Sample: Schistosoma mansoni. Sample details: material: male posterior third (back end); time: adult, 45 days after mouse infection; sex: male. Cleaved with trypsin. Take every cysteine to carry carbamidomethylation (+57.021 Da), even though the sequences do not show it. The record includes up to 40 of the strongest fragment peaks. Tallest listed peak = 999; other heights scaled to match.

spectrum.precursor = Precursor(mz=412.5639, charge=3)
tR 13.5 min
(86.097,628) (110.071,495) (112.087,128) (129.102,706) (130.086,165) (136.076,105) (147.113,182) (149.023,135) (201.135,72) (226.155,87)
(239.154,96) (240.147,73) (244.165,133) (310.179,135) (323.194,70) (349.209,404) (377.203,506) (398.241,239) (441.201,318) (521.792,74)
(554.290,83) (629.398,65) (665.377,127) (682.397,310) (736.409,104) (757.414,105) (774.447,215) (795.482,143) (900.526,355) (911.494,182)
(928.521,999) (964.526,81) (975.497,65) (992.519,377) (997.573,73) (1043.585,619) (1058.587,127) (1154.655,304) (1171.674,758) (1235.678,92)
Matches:
- RM[Oxidation]HLQRPGPK (confident)
Precursor error: -1.5 ppm; Matched intensity: 62%; Bonds covered: 5 of 9; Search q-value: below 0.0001
Explained peaks:
* 147.113 = y(1)
* 244.165 = y(2)
* 398.241 = y(4)
* 682.397 = y(6)
* 795.482 = y(7)
* 441.201 = b(3)
* 554.290 = b(4)
* 992.519 = b(8)
* 129.102 = y(1)-H2O
* 130.086 = y(1)-NH3
* 226.155 = y(2)-H2O
* 665.377 = y(6)-NH3
* 240.147 = b(2)-CH4SO
* 377.203 = b(3)-CH4SO
* 774.447 = b(6)-CH4SO
* 928.521 = b(8)-CH4SO
* 975.497 = b(8)-NH3
* 964.526 = a(8)
* 1235.678 = p
* 86.097 = L/I immonium
* 110.071 = H immonium
* 112.087 = R-NH3 immonium